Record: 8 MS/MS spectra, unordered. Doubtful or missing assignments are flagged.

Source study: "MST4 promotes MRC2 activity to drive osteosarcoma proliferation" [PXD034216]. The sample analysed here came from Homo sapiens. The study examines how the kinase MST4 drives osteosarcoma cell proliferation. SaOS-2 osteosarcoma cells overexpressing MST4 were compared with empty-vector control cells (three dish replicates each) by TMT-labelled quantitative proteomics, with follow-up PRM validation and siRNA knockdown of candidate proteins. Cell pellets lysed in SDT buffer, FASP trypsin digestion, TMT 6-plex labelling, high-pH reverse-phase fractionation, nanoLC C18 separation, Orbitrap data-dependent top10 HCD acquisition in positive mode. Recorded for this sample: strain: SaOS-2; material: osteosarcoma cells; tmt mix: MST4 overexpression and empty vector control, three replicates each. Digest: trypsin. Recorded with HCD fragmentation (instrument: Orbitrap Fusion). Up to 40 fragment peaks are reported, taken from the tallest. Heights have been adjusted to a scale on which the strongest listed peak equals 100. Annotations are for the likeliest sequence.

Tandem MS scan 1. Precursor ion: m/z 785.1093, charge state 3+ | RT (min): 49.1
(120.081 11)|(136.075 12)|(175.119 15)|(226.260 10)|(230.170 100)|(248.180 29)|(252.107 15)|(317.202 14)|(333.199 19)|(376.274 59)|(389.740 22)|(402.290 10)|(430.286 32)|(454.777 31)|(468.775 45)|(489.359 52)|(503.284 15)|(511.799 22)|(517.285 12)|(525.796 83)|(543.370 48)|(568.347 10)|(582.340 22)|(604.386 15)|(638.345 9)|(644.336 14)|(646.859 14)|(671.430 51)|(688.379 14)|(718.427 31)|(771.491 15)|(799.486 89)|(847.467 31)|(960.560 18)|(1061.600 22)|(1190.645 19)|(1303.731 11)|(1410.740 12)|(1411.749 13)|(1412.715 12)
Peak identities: 376.274 y1 +K[TMT6plex] | 489.359 y2 +I | 604.386 y3 +D | 718.427 y4 +N | 847.467 y5 +E | 960.560 y6 +L | 1061.600 y7 +T | 1190.645 y8 +E | 1303.731 y9 +L | 317.202 b1 +[TMT6plex]-S | 430.286 b2 +I | 543.370 b3 +I | 671.430 b4 +Q | 799.486 b5 +Q | 468.775 b6 2+ +H | 525.796 b7 2+ +N | 582.340 b8 2+ +L | 646.859 b9 2+ +E | 517.285 b7-NH3 2+ | 638.345 b9-NH3 2+ | 688.379 b10-H2O 2+ | 402.290 a2 | 771.491 a5 | 252.107 HN internal | 230.170 whole tag
ID: [TMT6plex]-SIIQQHNLETLENDIK[TMT6plex]
Match confidence: high
Chemical formula: C97[13C]8H175N25[15N]2O33; Calculated monoisotopic mass: 2352.3055 Da; Mass error: +0.3 ppm; Species: Homo sapiens; Measured neutral mass: 2352.306 Da

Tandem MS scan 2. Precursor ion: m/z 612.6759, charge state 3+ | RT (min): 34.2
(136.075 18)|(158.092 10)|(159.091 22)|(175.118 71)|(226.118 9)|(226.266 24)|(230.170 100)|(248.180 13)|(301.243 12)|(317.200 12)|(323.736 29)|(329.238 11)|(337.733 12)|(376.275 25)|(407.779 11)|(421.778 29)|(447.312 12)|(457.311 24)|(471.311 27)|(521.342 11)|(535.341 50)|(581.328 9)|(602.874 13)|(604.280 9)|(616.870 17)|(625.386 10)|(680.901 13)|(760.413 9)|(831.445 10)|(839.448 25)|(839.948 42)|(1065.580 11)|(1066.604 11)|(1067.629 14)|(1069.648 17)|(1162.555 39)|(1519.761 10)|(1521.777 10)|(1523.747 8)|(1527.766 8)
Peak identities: 175.118 y1 +R | 604.280 y4 +QWD | 1162.555 y9 | 760.413 y10 2+ +K[TMT6plex] | 317.200 b1 +[TMT6plex]-S | 337.733 b2 2+ +K[TMT6plex] | 421.778 b4 2+ +PA | 471.311 b5 2+ +V | 535.341 b6 2+ +Q | 616.870 b7 2+ +Y | 680.901 b8 2+ +Q | 831.445 b10 2+ +WD | 158.092 y1-NH3 | 136.075 immonium Y | 159.091 immonium W | 230.170 whole tag
ID: [TMT6plex]-SK[TMT6plex]PAVQYQWDR
Match confidence: high
Chemical formula: C78[13C]8H132N20[15N]2O22; Calculated monoisotopic mass: 1835.0096 Da; Mass error: -2.0 ppm; Species: Homo sapiens; Measured neutral mass: 1835.006 Da

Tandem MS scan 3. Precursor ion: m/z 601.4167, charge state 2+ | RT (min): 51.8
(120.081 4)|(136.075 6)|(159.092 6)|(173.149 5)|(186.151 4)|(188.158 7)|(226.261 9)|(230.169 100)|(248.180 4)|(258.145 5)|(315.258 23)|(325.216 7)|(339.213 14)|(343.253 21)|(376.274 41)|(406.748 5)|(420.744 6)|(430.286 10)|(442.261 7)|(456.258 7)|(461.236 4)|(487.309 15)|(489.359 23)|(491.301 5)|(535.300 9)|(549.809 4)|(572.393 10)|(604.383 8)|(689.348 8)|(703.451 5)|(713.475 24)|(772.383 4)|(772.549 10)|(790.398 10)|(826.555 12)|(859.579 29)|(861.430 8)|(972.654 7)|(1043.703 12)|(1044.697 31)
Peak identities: 376.274 y1 +K[TMT6plex] | 489.359 y2 +L | 772.549 y5 +GII | 859.579 y6 +S | 343.253 b1 +[TMT6plex]-I | 430.286 b2 +S | 487.309 b3 +G | 713.475 b5 +II | 826.555 b6 +L | 315.258 a1 | 258.145 SGI internal | 230.169 whole tag
ID: [TMT6plex]-ISGIILK[TMT6plex]
Match confidence: very low
Other possibilities: [TMT6plex]-LSGLLIK[TMT6plex] [very low]; [TMT6plex]-LSGLILK[TMT6plex] [very low]
The I/L forms fit the peaks equally well.
Measured neutral mass: 1200.819 Da

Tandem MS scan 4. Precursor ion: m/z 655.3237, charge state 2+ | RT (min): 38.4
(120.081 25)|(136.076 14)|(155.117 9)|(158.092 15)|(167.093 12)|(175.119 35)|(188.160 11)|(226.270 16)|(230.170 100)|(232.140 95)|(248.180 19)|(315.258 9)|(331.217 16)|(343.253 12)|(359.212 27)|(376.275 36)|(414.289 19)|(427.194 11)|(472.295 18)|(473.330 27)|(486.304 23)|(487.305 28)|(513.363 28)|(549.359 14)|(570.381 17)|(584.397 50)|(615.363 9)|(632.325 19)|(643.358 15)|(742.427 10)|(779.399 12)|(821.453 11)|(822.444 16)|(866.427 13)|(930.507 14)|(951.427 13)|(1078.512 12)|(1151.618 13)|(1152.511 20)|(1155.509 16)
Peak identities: 175.119 y1 +R | 232.140 y2 +G | 951.427 y8 | 359.212 b1 +[TMT6plex]-E | 472.295 b2 +L | 632.325 b3 +C[Carbamidomethyl] | 779.399 b4 +F | 866.427 b5 +S | 1078.512 b7 +PD | 158.092 y1-NH3 | 427.194 y4-NH3 | 331.217 a1 | 120.081 immonium F | 230.170 whole tag
ID: [TMT6plex]-ELC[Carbamidomethyl]FSPDGR
Match confidence: high
Chemical formula: C53[13C]4H89N14[15N]O18S; Calculated monoisotopic mass: 1308.6335 Da; Mass error: -0.5 ppm; Species: Homo sapiens; Measured neutral mass: 1308.633 Da

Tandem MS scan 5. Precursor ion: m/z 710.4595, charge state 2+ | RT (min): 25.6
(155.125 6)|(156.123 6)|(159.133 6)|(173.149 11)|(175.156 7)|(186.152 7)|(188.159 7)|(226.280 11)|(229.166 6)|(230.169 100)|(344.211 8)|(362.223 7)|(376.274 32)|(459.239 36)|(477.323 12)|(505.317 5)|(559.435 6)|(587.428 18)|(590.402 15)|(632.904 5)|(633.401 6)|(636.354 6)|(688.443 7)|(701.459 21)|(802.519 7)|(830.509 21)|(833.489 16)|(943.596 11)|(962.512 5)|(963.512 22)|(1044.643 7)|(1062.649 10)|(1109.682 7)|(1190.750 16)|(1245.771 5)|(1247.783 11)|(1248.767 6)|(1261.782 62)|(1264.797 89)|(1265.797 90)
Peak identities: 376.274 y1 +K[TMT6plex] | 590.402 y3 +TI | 833.489 y6 +GGE | 587.428 b1 +[TMT6plex]-K[TMT6plex] | 701.459 b3 +GG | 830.509 b4 +E | 1044.643 b6 +TI | 559.435 a1 | 802.519 a4 | 230.169 whole tag
ID: [TMT6plex]-K[TMT6plex]GGETIK[TMT6plex]
Match confidence: medium
Measured neutral mass: 1418.904 Da

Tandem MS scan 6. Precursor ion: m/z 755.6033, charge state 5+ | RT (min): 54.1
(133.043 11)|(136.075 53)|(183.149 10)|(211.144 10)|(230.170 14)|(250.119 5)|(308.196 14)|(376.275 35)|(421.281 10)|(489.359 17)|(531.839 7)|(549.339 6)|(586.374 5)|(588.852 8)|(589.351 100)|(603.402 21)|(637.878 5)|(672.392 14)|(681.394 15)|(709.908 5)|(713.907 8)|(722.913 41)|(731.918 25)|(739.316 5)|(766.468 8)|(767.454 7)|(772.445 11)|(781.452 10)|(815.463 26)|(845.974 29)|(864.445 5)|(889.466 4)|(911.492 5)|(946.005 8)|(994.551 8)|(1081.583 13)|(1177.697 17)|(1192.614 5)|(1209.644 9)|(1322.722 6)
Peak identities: 376.275 y1 +K[TMT6plex] | 489.359 y2 +L | 603.402 y3 +N | 766.468 y4 +Y | 994.551 y7 +GGN | 1081.583 y8 +S | 1209.644 y9 +Q | 1322.722 y10 +I | 815.463 y13 2+ +PPI | 531.839 b6 2+ | 1177.697 b7 +D | 589.351 b7 2+ | 637.878 b8 2+ +P | 681.394 b9 2+ +S | 731.918 b10 2+ +T | 781.452 b11 2+ +V | 845.974 b12 2+ +E | 911.492 b13 2+ +M | 586.374 y3-NH3 | 1192.614 y9-NH3 | 672.392 b9-H2O 2+ | 722.913 b10-H2O 2+ | 772.445 b11-H2O 2+ | 183.149 PI-CO internal | 211.144 PI internal | 308.196 PPI internal | 421.281 PPII internal | 549.339 PPIIQ internal | 133.043 immonium C(cam) | 136.075 immonium Y | 230.170 whole tag
ID: [TMT6plex]-K[TMT6plex]YLAGADPSTVEMC[Carbamidomethyl]YPPIIQSGGNYNLK[TMT6plex]
Match confidence: high
Chemical formula: C161[13C]12H272N37[15N]3O49S2; Calculated monoisotopic mass: 3772.9777 Da; Mass error: +0.6 ppm; Species: Homo sapiens; Measured neutral mass: 3772.980 Da

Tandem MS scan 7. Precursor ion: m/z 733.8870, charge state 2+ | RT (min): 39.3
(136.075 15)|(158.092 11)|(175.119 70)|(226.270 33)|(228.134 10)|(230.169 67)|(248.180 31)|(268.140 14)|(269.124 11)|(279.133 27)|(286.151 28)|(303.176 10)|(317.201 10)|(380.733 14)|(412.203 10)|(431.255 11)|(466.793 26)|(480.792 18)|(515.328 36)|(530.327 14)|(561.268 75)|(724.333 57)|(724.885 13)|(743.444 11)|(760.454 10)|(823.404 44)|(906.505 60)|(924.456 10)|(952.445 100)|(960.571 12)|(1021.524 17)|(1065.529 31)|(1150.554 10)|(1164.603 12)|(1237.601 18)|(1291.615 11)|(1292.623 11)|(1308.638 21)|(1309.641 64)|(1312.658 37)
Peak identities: 175.119 y1 +R | 303.176 y2 +Q | 515.328 y4 +LV | 743.444 y6 +VE | 906.505 y7 +Y | 1021.524 y8 +D | 1150.554 y9 +E | 317.201 b1 +[TMT6plex]-S | 561.268 b3 +ED | 724.333 b4 +Y | 823.404 b5 +V | 952.445 b6 +E | 1065.529 b7 +L | 1164.603 b8 +V | 158.092 y1-NH3 | 286.151 y2-NH3 | 724.885 p-H2O 2+ | 228.134 VQ internal | 136.075 immonium Y | 230.169 whole tag
ID: [TMT6plex]-SEDYVELVQR
Match confidence: high
Chemical formula: C61[13C]4H104N15[15N]O22; Calculated monoisotopic mass: 1465.7616 Da; Mass error: -1.4 ppm; Species: Homo sapiens; Measured neutral mass: 1465.759 Da

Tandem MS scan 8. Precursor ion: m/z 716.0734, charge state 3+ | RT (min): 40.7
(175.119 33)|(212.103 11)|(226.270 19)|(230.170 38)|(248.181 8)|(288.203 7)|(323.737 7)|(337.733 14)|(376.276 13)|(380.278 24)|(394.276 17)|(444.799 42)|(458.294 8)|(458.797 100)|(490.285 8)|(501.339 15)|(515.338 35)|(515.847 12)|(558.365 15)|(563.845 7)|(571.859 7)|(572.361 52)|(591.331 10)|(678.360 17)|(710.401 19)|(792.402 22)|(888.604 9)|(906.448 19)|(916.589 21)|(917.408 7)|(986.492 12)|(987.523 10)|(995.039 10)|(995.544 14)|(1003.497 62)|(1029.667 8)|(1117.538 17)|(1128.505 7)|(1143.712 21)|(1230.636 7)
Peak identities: 175.119 y1 +R | 288.203 y2 +L | 490.285 y4 +AM | 591.331 y5 +T | 678.360 y6 +S | 792.402 y7 +N | 906.448 y8 +N | 1003.497 y9 +P | 1117.538 y10 +N | 1230.636 y11 +L | 337.733 b2 2+ +[TMT6plex]-K[TMT6plex]S | 394.276 b3 2+ +L | 916.589 b4 +E | 458.797 b4 2+ | 1029.667 b5 +L | 515.338 b5 2+ | 1143.712 b6 +N | 572.361 b6 2+ | 563.845 b6-NH3 2+ | 710.401 p-NH3 3+ | 212.103 NP internal | 230.170 whole tag
ID: [TMT6plex]-K[TMT6plex]SLELNPNNSTAMLR
Match confidence: high
Chemical formula: C86[13C]8H162N24[15N]2O28S; Calculated monoisotopic mass: 2145.1982 Da; Mass error: +0.1 ppm; Species: Homo sapiens; Measured neutral mass: 2145.198 Da